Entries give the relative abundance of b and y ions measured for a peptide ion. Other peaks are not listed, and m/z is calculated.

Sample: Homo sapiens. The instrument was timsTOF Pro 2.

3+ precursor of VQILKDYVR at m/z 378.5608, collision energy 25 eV
437.25:25 "y3"
454.30:17 "b4"
552.28:100 "y4"
680.37:22 "y5"
793.46:18 "y6"

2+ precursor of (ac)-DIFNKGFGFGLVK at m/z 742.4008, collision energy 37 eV
359.27:20 "y3"
416.29:43 "y4"
563.36:21 "y5"
620.38:84 "y6"
767.45:18 "y7"
824.47:100 "y8"
952.56:21 "y9"
1066.60:64 "y10"
1213.67:18 "y11"

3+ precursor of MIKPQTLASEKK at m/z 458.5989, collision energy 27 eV
338.21:18 "y6 2+"
404.25:74 "y3"
491.28:69 "y4"
501.28:100 "y9 2+"
562.32:72 "y5"
598.34:82 "b5"
675.40:16 "y6"
699.39:33 "b6"
776.45:36 "y7"
1001.56:52 "y9"

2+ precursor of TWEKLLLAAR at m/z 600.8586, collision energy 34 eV
246.16:32 "y2"
288.13:20 "b2"
317.19:29 "y3"
417.18:20 "b3"
430.28:34 "y4"
543.36:67 "y5"
545.27:5 "b4"
656.45:100 "y6"
658.36:27 "b5"
771.44:12 "b6"
784.54:44 "y7"
913.58:36 "y8"
1099.66:11 "y9"

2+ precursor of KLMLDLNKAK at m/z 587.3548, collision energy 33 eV
373.23:26 "b3"
601.34:93 "b5"
688.40:100 "y6"
801.48:76 "y7"
932.52:24 "y8"
956.56:86 "b8"
1027.60:26 "b9"

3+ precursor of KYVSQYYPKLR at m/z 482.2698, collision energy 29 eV
257.18:33 "y4 2+"
288.20:21 "y2"
292.17:7 "b2"
391.23:26 "b3"
416.30:31 "y3"
478.27:24 "b4"
484.27:12 "y7 2+"
513.35:100 "y4"
527.79:24 "y8 2+"
577.32:3 "y9 2+"
606.32:13 "b5"
676.41:47 "y5"
769.39:3 "b6"
839.48:11 "y6"
967.54:12 "y7"
1054.57:30 "y8"

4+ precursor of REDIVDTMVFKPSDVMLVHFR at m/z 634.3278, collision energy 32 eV
322.19:12 "y2"
364.68:81 "b6 2+"
401.18:100 "b3"
415.21:25 "b7 2+"
459.25:27 "y3"
514.26:11 "b4"
530.26:71 "b9 2+"
552.29:12 "y9 2+"
558.31:86 "y4"
600.81:74 "y10 2+"
613.33:40 "b5"
664.86:23 "y11 2+"
671.40:56 "y5"
728.36:31 "b6"
802.44:56 "y6"
817.40:13 "b14 2+"
829.41:25 "b7"
853.45:22 "y14 2+"
866.93:12 "b15 2+"
901.51:38 "y7"
960.45:75 "b8"
961.49:22 "y16 2+"
1016.53:23 "y8"
1059.51:14 "b9"
1103.57:73 "y9"
1200.62:48 "y10"
1206.58:32 "b10"

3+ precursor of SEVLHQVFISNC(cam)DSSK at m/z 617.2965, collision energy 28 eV
316.15:100 "b3"
455.70:89 "y8 2+"
566.29:98 "b5"
694.35:18 "b6"
710.28:18 "y6"
793.42:51 "b7"
797.31:51 "y7"
910.39:49 "y8"
940.49:38 "b8"
1053.57:45 "b9"

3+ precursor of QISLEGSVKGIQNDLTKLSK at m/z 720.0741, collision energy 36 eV
234.14:75 "y2"
329.18:11 "b3"
347.23:46 "y3"
442.27:21 "b4"
475.32:25 "y4"
576.37:46 "y5"
672.90:8 "y12 2+"
689.46:37 "y6"
715.36:23 "b7"
722.43:100 "y13 2+"
735.38:25 "b14 2+"
765.95:41 "y14 2+"
794.46:31 "y15 2+"
842.45:39 "b16 2+"
858.98:42 "y16 2+"
915.52:20 "y17 2+"
918.53:9 "y8"
959.04:54 "y18 2+"
1015.58:33 "y19 2+"
1046.58:30 "y9"
1159.67:33 "y10"
1216.69:51 "y11"

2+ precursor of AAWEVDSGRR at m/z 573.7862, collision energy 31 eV
329.16:78 "b3"
458.20:57 "b4"
475.27:100 "y4"
590.30:34 "y5"
672.30:55 "b6"
689.37:12 "y6"
818.41:30 "y7"

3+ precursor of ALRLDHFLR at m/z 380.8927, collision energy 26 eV
286.67:88 "y4 2+"
288.20:84 "y2"
341.23:96 "b3"
344.18:72 "y5 2+"
435.27:100 "y3"
454.31:95 "b4"
478.77:28 "y7 2+"
569.34:89 "b5"
572.33:80 "y4"
706.40:80 "b6"
800.44:28 "y6"

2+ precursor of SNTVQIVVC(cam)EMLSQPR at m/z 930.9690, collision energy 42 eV
272.17:100 "y2"
303.13:69 "b3"
400.23:82 "y3"
402.20:85 "b4"
487.26:75 "y4"
530.26:58 "b5"
600.35:76 "y5"
643.34:68 "b6"
731.39:32 "y6"
742.41:56 "b7"
841.48:23 "b8"
860.43:40 "y7"
1020.46:25 "y8"
1119.53:60 "y9"
1218.60:36 "y10"
1331.68:23 "y11"
1459.74:55 "y12"
1461.71:46 "b13"
1558.81:34 "y13"

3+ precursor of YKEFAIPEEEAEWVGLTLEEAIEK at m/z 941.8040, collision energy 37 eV
389.24:56 "y3"
466.75:86 "y8 2+"
639.31:29 "b5"
694.38:26 "y12 2+"
752.40:31 "b6"
794.42:100 "y14 2+"
831.45:31 "y7"
889.92:16 "b15 2+"
1045.58:13 "y9"
1102.60:26 "y10"
1201.67:34 "y11"
1516.79:26 "y13"